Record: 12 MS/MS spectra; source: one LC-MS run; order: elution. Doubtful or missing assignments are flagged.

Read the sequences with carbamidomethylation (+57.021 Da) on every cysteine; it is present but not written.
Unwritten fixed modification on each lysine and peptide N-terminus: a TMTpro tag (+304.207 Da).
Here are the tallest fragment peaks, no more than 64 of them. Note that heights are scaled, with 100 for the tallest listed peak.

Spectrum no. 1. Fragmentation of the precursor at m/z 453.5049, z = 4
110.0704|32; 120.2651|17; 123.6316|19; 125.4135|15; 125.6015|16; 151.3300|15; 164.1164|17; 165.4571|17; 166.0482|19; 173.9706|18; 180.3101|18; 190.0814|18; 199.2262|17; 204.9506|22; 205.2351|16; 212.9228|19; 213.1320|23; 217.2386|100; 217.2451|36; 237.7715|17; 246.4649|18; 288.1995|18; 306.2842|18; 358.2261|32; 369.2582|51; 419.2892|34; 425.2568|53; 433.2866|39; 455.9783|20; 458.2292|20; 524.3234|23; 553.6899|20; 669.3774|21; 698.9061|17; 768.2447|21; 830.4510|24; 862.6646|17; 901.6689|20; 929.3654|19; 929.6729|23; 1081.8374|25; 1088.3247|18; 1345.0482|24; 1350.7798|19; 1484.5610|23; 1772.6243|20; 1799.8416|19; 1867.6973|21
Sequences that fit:
1) KQSS(ph)PAVHLR [more likely than not]
2) KQS(ph)SPAVHLR [less likely]
The fragments leave the site open.
Taxon: Homo sapiens
Marked peaks, taking the likeliest candidate: y2 +LR = 288.1995, y3 +H = 425.2568, y3(2+) = 213.1320, y4 +V = 524.3234, b1(2+) +K = 369.2582, b2(2+) +Q = 433.2866, immonium H = 110.0704

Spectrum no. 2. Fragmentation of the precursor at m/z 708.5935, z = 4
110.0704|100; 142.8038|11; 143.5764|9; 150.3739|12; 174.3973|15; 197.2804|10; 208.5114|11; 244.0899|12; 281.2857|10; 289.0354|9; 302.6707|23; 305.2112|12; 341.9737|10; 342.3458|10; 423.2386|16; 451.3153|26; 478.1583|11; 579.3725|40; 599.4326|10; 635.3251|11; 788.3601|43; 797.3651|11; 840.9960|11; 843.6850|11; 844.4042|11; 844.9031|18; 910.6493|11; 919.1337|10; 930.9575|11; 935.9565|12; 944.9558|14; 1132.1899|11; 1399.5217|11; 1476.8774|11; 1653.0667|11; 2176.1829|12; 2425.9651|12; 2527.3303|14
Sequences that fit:
1) GESGQS(ph)TNREQDLLSHEQK [about even]
2) GESGQST(ph)NREQDLLSHEQK [less likely]
The fragments leave the site open.
Taxon: Homo sapiens
Marked peaks, taking the likeliest candidate: y1 +K = 451.3153, y2 +Q = 579.3725, y4(2+) +HE = 423.2386, b4 = 635.3251, b12-H3PO4(2+) = 788.3601, b13-H3PO4(2+) = 844.9031, b15-H3PO4(2+) = 944.9558, immonium H = 110.0704

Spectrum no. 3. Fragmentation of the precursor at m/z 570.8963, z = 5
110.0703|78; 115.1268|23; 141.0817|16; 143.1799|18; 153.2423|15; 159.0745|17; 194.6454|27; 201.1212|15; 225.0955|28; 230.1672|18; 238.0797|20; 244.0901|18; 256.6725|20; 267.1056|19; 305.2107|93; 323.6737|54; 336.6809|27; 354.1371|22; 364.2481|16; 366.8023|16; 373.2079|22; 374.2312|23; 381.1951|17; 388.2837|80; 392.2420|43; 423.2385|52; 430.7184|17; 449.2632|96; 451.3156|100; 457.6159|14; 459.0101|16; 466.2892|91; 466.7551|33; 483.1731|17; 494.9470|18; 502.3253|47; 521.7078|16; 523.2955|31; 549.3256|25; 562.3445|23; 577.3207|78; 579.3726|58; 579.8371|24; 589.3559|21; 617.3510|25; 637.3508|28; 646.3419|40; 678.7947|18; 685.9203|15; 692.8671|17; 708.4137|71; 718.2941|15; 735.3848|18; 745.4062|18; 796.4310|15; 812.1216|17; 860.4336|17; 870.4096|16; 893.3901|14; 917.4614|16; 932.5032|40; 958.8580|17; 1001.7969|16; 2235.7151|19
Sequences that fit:
1) SGQS(ph)ADSKQDLLSHEQK [about even]
2) SGQSADS(ph)KQDLLSHEQK [about even]
The fragments leave the site open.
Taxon: Homo sapiens
Marked peaks, taking the likeliest candidate: y1 +K = 451.3156, y2 +Q = 579.3726, y3 +E = 708.4137, y4(2+) +H = 423.2385, y5 +S = 932.5032, y5(2+) = 466.7551, y6(2+) +L = 523.2955, y7(2+) +L = 579.8371, y8(2+) +D = 637.3508, b1 +S = 392.2420, b2 +G = 449.2632, b3 +Q = 577.3207, y2-NH3 = 562.3445, y9-NH3(2+) = 692.8671, b4-H3PO4 = 646.3419, a1 = 364.2481, a3 = 549.3256, internal-LS = 201.1212, internal-SH = 225.0955, internal-QD = 244.0901, internal-HE = 267.1056, internal-SHE = 354.1371, immonium H = 110.0703, intact tag = 305.2107

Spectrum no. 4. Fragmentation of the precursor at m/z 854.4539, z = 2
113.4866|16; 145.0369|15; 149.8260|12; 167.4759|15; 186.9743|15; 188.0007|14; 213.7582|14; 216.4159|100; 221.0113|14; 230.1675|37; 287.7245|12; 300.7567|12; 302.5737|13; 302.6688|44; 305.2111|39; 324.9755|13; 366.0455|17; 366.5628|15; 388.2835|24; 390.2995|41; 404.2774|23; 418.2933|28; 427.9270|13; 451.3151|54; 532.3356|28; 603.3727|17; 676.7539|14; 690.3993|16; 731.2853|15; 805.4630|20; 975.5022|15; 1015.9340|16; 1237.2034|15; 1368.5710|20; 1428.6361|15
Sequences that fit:
1) INASTDS(ph)LAK [more likely than not]
2) INAST(ph)DSLAK [less likely]
The fragments leave the site open.
Taxon: Homo sapiens
Marked peaks, taking the likeliest candidate: y1 +K = 451.3151, b1 +I = 418.2933, b2 +N = 532.3356, b3 +A = 603.3727, b4 +S = 690.3993, b7-H3PO4 = 975.5022, a1 = 390.2995, p-H3PO4(2+) = 805.4630, intact tag = 305.2111

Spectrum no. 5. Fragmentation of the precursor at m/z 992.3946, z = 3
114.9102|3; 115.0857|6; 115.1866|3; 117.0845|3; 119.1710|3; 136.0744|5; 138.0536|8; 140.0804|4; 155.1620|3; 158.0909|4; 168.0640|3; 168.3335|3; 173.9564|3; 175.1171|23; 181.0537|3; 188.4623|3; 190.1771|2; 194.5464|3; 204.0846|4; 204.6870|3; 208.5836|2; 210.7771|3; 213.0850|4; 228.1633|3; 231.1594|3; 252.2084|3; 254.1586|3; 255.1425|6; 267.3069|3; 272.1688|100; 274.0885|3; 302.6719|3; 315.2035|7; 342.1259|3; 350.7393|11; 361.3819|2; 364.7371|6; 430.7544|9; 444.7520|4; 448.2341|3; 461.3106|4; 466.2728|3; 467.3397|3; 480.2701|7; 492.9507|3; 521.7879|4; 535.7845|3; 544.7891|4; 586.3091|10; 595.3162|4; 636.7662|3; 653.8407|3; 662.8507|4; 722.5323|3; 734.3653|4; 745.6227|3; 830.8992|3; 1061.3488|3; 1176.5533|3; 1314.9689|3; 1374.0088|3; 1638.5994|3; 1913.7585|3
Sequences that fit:
1) RVS(ph)VCAETYNPDEEEEDT(ph)DPR [about even]
2) RVS(ph)VCAETY(ph)NPDEEEEDTDPR [about even]
The fragments leave the site open.
Taxon: Homo sapiens
Marked peaks, taking the likeliest candidate: y1 +R = 175.1171, y2 +P = 272.1688, b1 +R = 461.3106, b1(2+) = 231.1594, y1-NH3 = 158.0909, y2-H2O = 254.1586, y2-NH3 = 255.1425, b3-H3PO4(2+) = 315.2035, b4-H3PO4(2+) = 364.7371, b5-H3PO4(2+) = 444.7520, b6-H3PO4(2+) = 480.2701, b7-H3PO4(2+) = 544.7891, b8-H3PO4(2+) = 595.3162, internal-PD = 213.0850, internal-PDE = 342.1259, immonium Y = 136.0744

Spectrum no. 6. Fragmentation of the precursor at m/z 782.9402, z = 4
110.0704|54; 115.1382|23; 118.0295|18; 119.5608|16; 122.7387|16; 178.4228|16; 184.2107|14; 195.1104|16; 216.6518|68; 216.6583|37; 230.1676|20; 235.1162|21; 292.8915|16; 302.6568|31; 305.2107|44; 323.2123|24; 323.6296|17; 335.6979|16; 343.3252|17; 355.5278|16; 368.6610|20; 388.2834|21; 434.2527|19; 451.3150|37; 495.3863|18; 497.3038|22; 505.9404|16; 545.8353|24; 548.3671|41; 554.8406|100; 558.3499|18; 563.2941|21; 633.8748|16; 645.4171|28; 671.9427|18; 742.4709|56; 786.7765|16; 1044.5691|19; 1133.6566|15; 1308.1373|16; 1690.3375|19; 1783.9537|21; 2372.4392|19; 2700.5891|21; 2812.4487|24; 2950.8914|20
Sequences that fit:
1) EEIKPPPPPLPPHPAT(ph)PPPK [highly likely]
Mods: phosphorylation on T16
Calculated monoisotopic mass: 3127.7657 Da
Share of listed intensity explained: 40%
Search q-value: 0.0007
Taxon: Homo sapiens
Stretches of unproven order: I3-K4, P5-T16
Marked peaks: y1 +K = 451.3150, y2 +P = 548.3671, y3 +P = 645.4171, y3(2+) = 323.2123, y4 +P = 742.4709, b1 +E = 434.2527, b2 +E = 563.2941, b4(2+) +IK = 554.8406, y7-H3PO4(2+) = 497.3038, b4-H2O(2+) = 545.8353, immonium H = 110.0704, intact tag = 305.2107

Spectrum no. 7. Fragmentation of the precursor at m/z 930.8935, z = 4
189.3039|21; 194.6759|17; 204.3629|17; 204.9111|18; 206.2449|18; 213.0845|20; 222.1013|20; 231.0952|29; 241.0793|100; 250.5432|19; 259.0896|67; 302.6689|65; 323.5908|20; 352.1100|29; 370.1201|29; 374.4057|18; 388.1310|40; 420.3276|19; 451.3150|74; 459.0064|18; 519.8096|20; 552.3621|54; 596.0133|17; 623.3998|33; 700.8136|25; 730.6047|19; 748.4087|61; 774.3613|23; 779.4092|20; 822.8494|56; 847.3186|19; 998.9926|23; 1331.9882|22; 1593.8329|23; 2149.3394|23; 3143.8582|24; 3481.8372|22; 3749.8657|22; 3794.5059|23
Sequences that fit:
1) SIQDVRS(ph)DDEDYEEEEEEEEEEATK [highly likely]
Mods: phosphorylation on S7
Calculated monoisotopic mass: 3719.5868 Da
Share of listed intensity explained: 31%
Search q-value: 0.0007
Taxon: Homo sapiens
Stretches of unproven order: S1-D4, V5-D9, E10-D11, Y12-E22
Marked peaks: y1 +K = 451.3150, y2 +T = 552.3621, y3 +A = 623.3998, b4 = 748.4087, b9(2+) = 700.8136, b11(2+) +ED = 822.8494, internal-EEE-H2O = 370.1201, internal-EEE = 388.1310

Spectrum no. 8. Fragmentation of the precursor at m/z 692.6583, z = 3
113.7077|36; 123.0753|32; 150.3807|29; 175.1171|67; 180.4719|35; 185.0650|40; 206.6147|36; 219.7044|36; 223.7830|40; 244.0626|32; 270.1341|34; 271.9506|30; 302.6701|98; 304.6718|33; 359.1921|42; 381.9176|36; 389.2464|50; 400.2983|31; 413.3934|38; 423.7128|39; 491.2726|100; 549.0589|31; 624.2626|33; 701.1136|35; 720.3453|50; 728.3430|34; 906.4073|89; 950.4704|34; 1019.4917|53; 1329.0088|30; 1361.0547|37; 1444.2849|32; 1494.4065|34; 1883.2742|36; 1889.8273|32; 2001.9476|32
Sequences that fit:
1) ADQS(ph)GTLLADSEDITR [more likely than not]
2) ADQSGT(ph)LLADSEDITR [less likely]
The fragments leave the site open.
Taxon: Homo sapiens
Marked peaks, taking the likeliest candidate: y1 +R = 175.1171, y3 +IT = 389.2464, y6 +SED = 720.3453, y8 +AD = 906.4073, y9 +L = 1019.4917, b2 +AD = 491.2726

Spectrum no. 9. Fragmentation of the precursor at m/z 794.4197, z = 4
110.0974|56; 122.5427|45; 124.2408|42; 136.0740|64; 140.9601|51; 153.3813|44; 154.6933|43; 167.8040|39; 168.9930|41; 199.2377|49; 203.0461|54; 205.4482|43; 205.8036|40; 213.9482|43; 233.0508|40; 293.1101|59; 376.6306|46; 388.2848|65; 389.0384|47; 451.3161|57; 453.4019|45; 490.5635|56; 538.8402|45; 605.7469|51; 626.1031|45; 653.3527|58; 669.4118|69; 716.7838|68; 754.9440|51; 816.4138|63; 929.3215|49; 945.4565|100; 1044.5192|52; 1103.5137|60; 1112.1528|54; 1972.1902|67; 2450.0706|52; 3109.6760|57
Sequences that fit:
1) ANYYEVLGVQASAS(ph)PEDIKK [about even]
2) ANYYEVLGVQAS(ph)ASPEDIKK [less likely]
The fragments leave the site open.
Taxon: Homo sapiens
Marked peaks, taking the likeliest candidate: y1 +K = 451.3161, y6(2+) = 669.4118, b3 +ANY = 653.3527, b4 +Y = 816.4138, b5 +E = 945.4565, b6 +V = 1044.5192, immonium Y = 136.0740

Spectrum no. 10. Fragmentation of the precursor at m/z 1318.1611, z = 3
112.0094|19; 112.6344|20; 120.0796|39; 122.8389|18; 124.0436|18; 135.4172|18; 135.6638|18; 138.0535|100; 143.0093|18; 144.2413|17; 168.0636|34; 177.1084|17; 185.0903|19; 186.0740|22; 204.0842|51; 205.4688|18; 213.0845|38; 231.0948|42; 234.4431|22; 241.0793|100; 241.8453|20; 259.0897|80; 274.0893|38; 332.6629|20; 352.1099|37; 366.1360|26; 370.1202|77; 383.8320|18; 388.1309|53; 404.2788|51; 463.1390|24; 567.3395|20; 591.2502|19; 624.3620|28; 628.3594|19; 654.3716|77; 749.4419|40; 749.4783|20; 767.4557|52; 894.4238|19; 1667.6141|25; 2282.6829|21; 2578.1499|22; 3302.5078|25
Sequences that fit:
1) VYSLPDGT(ph)FSSDEDEEEEEEEEEEEEEEET [less likely]
2) VYSLPDGTFS(ph)SDEDEEEEEEEEEEEEEEET [less likely]
3) VYSLPDGTFSS(ph)DEDEEEEEEEEEEEEEEET [less likely]
4) VYSLPDGTFSSDEDEEEEEEEEEEEEEEET(ph) [less likely]
The fragments leave the site open.
Marked peaks, taking the likeliest candidate: b1 +V = 404.2788, b2 +Y = 567.3395, b3 +S = 654.3716, b4 +L = 767.4557, y2-H2O = 231.0948, b4-H2O = 749.4419, immonium F = 120.0796

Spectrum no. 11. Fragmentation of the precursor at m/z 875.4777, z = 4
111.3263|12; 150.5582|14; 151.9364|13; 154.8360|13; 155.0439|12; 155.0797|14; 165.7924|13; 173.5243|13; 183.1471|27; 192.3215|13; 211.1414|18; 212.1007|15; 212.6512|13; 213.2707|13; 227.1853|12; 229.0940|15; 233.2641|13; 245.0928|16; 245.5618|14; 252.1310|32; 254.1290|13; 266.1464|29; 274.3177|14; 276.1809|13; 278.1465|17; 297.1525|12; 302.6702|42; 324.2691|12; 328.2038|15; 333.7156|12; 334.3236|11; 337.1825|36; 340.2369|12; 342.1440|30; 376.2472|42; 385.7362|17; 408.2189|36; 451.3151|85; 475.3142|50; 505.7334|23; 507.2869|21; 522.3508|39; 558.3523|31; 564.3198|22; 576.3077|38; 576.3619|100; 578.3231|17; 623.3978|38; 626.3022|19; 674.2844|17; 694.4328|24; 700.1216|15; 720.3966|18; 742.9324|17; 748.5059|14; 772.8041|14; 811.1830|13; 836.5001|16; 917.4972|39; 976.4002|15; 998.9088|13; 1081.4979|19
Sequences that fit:
1) AVTPPM(ox)PLLT(ph)PATPGGLPPAAAVAAAAATAK [more likely than not]
2) AVTPPM(ox)PLLTPAT(ph)PGGLPPAAAVAAAAATAK [less likely]
The fragments leave the site open.
Taxon: Homo sapiens
Marked peaks, taking the likeliest candidate: y1 +K = 451.3151, y2 +A = 522.3508, y3 +T = 623.3978, y4 +A = 694.4328, y6 +AA = 836.5001, y14(2+) = 742.9324, b1 +A = 376.2472, b2 +V = 475.3142, b3 +T = 576.3619, b6 +PPM(ox) = 917.4972, b3-H2O = 558.3523, internal-PGG = 212.1007, internal-PPA = 266.1464, internal-PPAA = 337.1825, internal-PPM(ox) = 342.1440, internal-PPAAA = 408.2189, internal-PPAAAV = 507.2869

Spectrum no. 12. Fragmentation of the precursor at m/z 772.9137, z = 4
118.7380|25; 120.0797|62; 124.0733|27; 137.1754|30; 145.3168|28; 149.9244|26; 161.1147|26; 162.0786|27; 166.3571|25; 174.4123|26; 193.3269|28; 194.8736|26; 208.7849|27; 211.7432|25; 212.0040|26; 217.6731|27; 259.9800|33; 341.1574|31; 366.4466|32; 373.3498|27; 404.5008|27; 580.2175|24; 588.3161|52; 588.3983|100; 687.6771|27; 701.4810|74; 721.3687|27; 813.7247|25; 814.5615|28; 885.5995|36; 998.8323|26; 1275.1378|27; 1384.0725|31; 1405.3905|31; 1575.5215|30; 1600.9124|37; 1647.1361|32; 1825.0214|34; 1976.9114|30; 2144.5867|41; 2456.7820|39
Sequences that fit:
1) ALVILAKGAEEMET(ph)VIPVDVM(ox)R [about even]
2) ALVILAKGAEEM(ox)ET(ph)VIPVDVMR [less likely]
The fragments leave the site open.
Marked peaks, taking the likeliest candidate: b3 +ALV = 588.3983, b4 +I = 701.4810, b5 +L = 814.5615, b6 +A = 885.5995

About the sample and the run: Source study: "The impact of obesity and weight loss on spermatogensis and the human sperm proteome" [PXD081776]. In terms of species, the sample is from Homo sapiens. Obese participants were followed before and 3 and 6 months after bariatric surgery, and compared with normal-weight controls. Sperm and seminal fluid proteomes and phosphoproteomes were measured with TMT labelling. Digestion of the proteins employed trypsin. Tandem mass spectra were obtained on Q Exactive by means of HCD fragmentation.